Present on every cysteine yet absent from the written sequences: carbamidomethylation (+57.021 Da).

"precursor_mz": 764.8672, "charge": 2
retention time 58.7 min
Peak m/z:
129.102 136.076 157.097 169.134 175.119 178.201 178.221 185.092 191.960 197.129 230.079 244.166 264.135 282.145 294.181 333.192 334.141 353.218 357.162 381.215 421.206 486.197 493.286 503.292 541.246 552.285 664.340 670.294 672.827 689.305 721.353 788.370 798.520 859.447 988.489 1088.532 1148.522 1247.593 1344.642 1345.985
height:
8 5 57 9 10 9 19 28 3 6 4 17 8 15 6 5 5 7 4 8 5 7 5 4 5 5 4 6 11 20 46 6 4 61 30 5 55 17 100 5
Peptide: SPPVCEPVCGLSAR, 0.99
Modified residues: only the fixed ones
Chemical formula: C63H105N19O21S2
Error: +1.6 ppm
Bond coverage: 9 of 13
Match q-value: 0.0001
Precursor neutral mass: 1527.720 Da
Order taken from the database: P7-C9, G10-L11, S12-A13
Matched peaks: 175.12 y1 +R, 333.19 y3 +SA, 503.29 y5 +GL, 859.45 y8 +PVC, 988.49 y9 +E, 1148.52 y10 +C, 1247.59 y11 +V, 1344.64 y12 +P, 672.83 y12++, 721.35 y13++ +P, 185.09 b2 +SP, 282.15 b3 +P, 381.22 b4 +V, 541.25 b5 +C, 670.29 b6 +E, 264.14 b3-H2O, 157.10 a2, 353.22 a4, 169.13 int(PV-CO), 197.13 int(PV), 294.18 int(PPV), 357.16 int(PVC)

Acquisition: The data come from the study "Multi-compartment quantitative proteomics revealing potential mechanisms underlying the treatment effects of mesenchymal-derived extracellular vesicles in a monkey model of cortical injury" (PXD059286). Organism of origin: Macaca mulatta. Recorded for this sample: material: depleted plasma; health: cortical injury of primary motor cortex; time: 14 days after injury (before second infusion). Proteolytic enzyme: trypsin. Recorded with HCD fragmentation (instrument: Orbitrap Fusion Lumos).